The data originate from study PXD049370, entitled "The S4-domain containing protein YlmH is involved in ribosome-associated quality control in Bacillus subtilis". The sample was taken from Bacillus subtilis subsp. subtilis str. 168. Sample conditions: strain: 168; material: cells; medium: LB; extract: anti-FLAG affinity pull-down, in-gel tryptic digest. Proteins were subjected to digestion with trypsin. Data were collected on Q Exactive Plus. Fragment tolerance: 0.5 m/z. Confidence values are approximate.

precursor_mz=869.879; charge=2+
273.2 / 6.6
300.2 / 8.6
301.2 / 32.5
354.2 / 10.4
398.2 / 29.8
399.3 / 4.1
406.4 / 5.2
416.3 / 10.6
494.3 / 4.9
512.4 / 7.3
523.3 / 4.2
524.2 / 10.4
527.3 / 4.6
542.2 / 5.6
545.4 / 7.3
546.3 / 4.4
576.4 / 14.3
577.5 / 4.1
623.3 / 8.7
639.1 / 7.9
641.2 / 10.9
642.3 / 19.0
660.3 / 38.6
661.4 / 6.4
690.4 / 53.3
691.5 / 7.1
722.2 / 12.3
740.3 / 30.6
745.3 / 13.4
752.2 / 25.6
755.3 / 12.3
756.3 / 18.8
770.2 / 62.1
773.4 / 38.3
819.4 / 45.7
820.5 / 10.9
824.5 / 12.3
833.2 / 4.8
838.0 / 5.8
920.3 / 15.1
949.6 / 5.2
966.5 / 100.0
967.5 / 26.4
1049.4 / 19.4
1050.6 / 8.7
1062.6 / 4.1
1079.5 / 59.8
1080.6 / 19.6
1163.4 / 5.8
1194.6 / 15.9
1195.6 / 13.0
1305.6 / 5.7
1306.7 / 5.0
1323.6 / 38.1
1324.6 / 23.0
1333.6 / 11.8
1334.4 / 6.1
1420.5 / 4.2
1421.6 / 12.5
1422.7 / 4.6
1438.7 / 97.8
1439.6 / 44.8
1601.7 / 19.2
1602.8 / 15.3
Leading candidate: HYDEDIFENGIQCR
Assignment confidence: 0.99
Other candidates: none close
Modifications: none
Explained intensity: 79%
Cleavages seen: 10 of 13
Protein's organism: Bacillus subtilis
Precursor neutral mass: 1737.743 Da
Residues the ladder does not order: G10-I11, Q12-R14
Ions assigned:
273.2 / 6.6 (a2)
300.2 / 8.6 (unassigned)
301.2 / 32.5 (b2)
354.2 / 10.4 (unassigned)
398.2 / 29.8 (b3-H2O)
399.3 / 4.1 (b3-H2O M+1)
406.4 / 5.2 (y3)
416.3 / 10.6 (b3)
494.3 / 4.9 (unassigned)
512.4 / 7.3 (unassigned)
523.3 / 4.2 (unassigned)
524.2 / 10.4 (unassigned)
527.3 / 4.6 (b4-H2O)
542.2 / 5.6 (unassigned)
545.4 / 7.3 (b4)
546.3 / 4.4 (unassigned)
576.4 / 14.3 (y5)
577.5 / 4.1 (y5 M+1)
623.3 / 8.7 (unassigned)
639.1 / 7.9 (unassigned)
641.2 / 10.9 (unassigned)
642.3 / 19.0 (b5-H2O)
660.3 / 38.6 (b5)
661.4 / 6.4 (b5 M+1)
690.4 / 53.3 (y6)
691.5 / 7.1 (y6 M+1)
722.2 / 12.3 (unassigned)
740.3 / 30.6 (unassigned)
745.3 / 13.4 (a6)
752.2 / 25.6 (unassigned)
755.3 / 12.3 (b6-H2O)
756.3 / 18.8 (b6-NH3)
770.2 / 62.1 (unassigned)
773.4 / 38.3 (b6)
819.4 / 45.7 (y7)
820.5 / 10.9 (y7 M+1)
824.5 / 12.3 (unassigned)
833.2 / 4.8 (unassigned)
838.0 / 5.8 (unassigned)
920.3 / 15.1 (b7)
949.6 / 5.2 (y8-NH3)
966.5 / 100.0 (y8)
967.5 / 26.4 (y8 M+1)
1049.4 / 19.4 (b8)
1050.6 / 8.7 (b8 M+1)
1062.6 / 4.1 (y9-NH3)
1079.5 / 59.8 (y9)
1080.6 / 19.6 (y9 M+1)
1163.4 / 5.8 (b9)
1194.6 / 15.9 (y10)
1195.6 / 13.0 (y10 M+1)
1305.6 / 5.7 (unassigned)
1306.7 / 5.0 (unassigned)
1323.6 / 38.1 (y11)
1324.6 / 23.0 (y11 M+1)
1333.6 / 11.8 (b11)
1334.4 / 6.1 (unassigned)
1420.5 / 4.2 (y12-H2O)
1421.6 / 12.5 (y12-NH3)
1422.7 / 4.6 (y12-NH3 M+1)
1438.7 / 97.8 (y12)
1439.6 / 44.8 (y12 M+1)
1601.7 / 19.2 (y13)
1602.8 / 15.3 (y13 M+1)